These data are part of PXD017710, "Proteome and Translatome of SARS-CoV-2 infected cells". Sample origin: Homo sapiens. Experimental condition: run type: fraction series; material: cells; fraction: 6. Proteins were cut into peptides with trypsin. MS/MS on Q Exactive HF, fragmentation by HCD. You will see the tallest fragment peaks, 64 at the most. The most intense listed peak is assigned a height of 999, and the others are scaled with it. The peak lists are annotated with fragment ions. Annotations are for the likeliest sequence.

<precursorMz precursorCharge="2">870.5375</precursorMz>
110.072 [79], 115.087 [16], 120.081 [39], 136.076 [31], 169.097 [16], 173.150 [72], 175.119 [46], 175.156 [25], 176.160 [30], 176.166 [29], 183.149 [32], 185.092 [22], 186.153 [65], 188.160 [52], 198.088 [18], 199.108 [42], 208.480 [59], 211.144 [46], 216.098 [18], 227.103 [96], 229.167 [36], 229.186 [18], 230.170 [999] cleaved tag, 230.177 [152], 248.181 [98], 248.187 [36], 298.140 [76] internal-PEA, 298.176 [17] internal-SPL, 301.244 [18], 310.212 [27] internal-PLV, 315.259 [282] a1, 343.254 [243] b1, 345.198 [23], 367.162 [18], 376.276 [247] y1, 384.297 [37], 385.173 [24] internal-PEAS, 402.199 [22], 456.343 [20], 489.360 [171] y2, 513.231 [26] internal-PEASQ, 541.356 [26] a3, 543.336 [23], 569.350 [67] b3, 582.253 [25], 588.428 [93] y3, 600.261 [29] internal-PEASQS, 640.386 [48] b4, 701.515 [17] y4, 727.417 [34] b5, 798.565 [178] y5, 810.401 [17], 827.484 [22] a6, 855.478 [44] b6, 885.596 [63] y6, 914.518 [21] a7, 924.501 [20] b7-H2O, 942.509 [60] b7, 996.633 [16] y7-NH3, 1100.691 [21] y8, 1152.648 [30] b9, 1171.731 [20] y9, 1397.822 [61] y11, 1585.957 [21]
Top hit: (+229.16)-LPEASQSPLVLK(+229.16)
Assignment confidence: confident, 99%
Modifications: a TMT 6/10/11-plex tag on the N-terminus and a TMT 6/10/11-plex tag on K12
Monoisotopic mass: 1739.0599 Da
Intensity explained: 68%
Bond coverage: 10 of 11
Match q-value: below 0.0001
Taxon: Homo sapiens
Stretches of unproven order: P2-E3